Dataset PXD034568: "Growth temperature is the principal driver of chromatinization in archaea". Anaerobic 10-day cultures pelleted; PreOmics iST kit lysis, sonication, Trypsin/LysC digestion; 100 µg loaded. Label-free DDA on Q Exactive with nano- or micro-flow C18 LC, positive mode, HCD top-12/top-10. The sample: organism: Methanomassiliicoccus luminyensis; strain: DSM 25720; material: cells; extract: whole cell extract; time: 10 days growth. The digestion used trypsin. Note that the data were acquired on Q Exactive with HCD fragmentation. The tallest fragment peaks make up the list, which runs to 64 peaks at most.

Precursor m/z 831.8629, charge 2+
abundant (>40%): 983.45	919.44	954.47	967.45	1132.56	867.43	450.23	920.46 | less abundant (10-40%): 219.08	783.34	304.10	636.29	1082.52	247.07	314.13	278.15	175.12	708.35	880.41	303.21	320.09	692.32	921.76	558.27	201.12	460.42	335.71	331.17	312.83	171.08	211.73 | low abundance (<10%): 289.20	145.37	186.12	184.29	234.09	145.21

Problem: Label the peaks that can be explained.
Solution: y1 +R 175.12 | y4 +STS 450.23 | y6 +AD 636.29 | y7 +M[Oxidation] 783.34 | y9 +SL 983.45 | y10 +V 1082.52 | b2 +DM 247.07 | b3 +G 304.10 | y9-CH4SO 919.44 | y11-CH4SO 1132.56 | a2 219.08

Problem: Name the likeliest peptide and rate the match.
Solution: DMGYNVSLM[Oxidation]ADSTSR 99%